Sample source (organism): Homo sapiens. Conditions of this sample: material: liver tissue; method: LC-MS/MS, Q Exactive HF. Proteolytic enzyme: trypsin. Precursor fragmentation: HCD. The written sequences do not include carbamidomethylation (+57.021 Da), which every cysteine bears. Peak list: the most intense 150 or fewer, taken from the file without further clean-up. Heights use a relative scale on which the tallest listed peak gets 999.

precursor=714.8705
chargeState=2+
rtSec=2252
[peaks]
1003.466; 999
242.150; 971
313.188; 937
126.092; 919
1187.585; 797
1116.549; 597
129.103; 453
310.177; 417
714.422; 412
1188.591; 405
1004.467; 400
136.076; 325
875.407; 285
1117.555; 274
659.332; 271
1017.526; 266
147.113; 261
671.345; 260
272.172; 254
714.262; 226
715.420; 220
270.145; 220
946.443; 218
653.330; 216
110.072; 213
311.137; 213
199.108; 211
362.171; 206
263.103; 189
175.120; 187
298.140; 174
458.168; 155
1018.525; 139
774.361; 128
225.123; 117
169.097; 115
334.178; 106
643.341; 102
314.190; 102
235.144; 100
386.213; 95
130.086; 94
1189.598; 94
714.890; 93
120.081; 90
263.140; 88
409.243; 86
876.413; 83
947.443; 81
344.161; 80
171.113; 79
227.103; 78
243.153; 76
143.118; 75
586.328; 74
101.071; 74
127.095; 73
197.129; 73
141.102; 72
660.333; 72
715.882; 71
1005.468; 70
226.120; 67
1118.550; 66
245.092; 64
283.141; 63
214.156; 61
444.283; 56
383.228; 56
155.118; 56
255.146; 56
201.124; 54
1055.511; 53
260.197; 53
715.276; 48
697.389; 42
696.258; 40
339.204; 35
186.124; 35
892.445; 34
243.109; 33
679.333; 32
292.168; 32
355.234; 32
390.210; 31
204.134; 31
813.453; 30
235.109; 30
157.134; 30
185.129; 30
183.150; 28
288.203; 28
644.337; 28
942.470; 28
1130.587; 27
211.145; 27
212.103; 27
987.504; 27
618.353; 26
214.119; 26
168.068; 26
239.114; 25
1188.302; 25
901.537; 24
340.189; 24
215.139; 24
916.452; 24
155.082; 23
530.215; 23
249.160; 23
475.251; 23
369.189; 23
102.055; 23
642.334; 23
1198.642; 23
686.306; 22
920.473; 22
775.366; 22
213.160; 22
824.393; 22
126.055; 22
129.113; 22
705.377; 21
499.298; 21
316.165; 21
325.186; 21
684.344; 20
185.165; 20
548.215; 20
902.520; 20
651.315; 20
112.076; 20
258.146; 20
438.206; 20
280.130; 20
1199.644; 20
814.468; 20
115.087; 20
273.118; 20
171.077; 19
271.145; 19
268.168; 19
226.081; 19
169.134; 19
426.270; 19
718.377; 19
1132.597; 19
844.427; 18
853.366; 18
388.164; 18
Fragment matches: 175.120 = y1, 272.172 = y2, 386.213 = y3, 499.298 = y4, 659.332 = y5, 774.361 = y6, 875.407 = y7, 438.206 = y7++, 946.443 = y8, 1003.466 = y9, 1116.549 = y10, 1187.585 = y11, 242.150 = b2, 313.188 = b3, 426.270 = b4, 255.146 = y2-NH3, 369.189 = y3-NH3, 225.123 = b2-NH3, 409.243 = b4-NH3, 214.156 = a2, 143.118 = internal-LG-CO, 157.134 = internal-AL-CO, 171.113 = internal-LG, 185.129 = internal-AL, 212.103 = internal-NP, 325.186 = internal-LNP, 388.164 = internal-CLN, 129.113 = immonium R, 243.153 = b2 isotope, 314.190 = b3 isotope, 660.333 = y5 isotope, 775.366 = y6 isotope, 876.413 = y7 isotope, 947.443 = y8 isotope, 1004.467 = y9 isotope, 1005.468 = y9 2nd isotope, 1117.555 = y10 isotope, 1118.550 = y10 2nd isotope, 1188.591 = y11 isotope, 1189.598 = y11 2nd isotope
Assignment: [Acetyl]-AKALGATDCLNPR, 99%
Mods: acetylation on the N-terminus
Molecular formula: C59H101N19O20S
Calculated mass: 1427.7191 Da
Intensity explained: 47%
Taxon: Homo sapiens